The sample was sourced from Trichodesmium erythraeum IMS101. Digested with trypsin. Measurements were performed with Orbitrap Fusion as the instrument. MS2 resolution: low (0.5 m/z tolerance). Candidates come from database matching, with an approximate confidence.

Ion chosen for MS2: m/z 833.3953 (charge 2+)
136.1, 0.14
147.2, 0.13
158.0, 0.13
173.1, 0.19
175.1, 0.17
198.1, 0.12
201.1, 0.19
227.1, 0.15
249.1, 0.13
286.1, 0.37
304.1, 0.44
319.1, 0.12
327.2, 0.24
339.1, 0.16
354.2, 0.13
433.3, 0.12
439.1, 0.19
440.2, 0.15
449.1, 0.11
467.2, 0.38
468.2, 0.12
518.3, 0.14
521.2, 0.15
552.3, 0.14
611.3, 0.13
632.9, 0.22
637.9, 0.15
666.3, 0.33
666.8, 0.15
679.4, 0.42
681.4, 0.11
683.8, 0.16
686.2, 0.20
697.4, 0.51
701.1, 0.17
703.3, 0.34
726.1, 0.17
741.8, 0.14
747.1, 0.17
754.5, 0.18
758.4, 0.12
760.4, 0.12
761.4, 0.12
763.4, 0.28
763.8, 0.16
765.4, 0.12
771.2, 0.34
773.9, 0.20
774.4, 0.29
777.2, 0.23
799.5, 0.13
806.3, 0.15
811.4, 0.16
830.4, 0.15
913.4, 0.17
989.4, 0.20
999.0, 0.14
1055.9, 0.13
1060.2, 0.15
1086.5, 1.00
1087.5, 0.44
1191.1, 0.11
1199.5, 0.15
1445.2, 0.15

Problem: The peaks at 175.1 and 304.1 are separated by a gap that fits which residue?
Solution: The observed gap, 129.0, agrees with the residue mass of glutamate (E), 129.0.

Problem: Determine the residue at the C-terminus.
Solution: K, that is, lysine.

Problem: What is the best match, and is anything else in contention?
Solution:
1. SSEYIPNDLEELEK (99%)

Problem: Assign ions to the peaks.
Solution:
136.1,Y immonium
147.2,y1 or a2
175.1,b2
286.1,b3-H2O
304.1,b3
439.1,a4
449.1,b4-H2O
467.2,b4
468.2,b4 13C
518.3,y4
552.3,a5
760.4,y6
774.4,b7-NH3
989.4,y8
1086.5,y9
1087.5,y9 13C
1199.5,y10